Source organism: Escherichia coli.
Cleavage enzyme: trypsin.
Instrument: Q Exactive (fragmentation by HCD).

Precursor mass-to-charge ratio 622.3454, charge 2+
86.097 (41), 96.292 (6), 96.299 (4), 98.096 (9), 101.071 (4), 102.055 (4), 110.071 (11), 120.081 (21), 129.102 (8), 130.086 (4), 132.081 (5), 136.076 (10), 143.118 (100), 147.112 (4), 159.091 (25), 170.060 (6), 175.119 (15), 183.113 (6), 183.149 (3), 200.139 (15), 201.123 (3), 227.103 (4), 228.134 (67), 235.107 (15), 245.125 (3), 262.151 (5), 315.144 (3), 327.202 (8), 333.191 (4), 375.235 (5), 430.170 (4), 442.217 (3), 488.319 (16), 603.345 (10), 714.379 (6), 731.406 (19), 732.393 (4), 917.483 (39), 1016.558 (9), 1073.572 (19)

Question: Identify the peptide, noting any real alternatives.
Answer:
  (cam)-LGVWQDILSR | 0.85

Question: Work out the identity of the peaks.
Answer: 86.097 -> Imm-L/I, 101.071 -> Imm-Q, 143.118 -> a1, 159.091 -> Imm-W, 175.119 -> y1, 183.113 -> int. LS-H2O, 200.139 -> a2, 201.123 -> int. LS, 228.134 -> b2, 245.125 -> y2-NH3, 262.151 -> y2, 315.144 -> int. WQ, 327.202 -> b3, 375.235 -> y3, 430.170 -> int. WQD, 488.319 -> y4, 603.345 -> y5, 714.379 -> y6-NH3, 731.406 -> y6, 917.483 -> y7, 1016.558 -> y8, 1073.572 -> y9

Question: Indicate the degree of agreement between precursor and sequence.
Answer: +3.4 ppm, based on a calculated m/z of 622.3433.

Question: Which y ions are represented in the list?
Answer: y1, y2, y3, y4, y5, y6, y7, y8 and y9.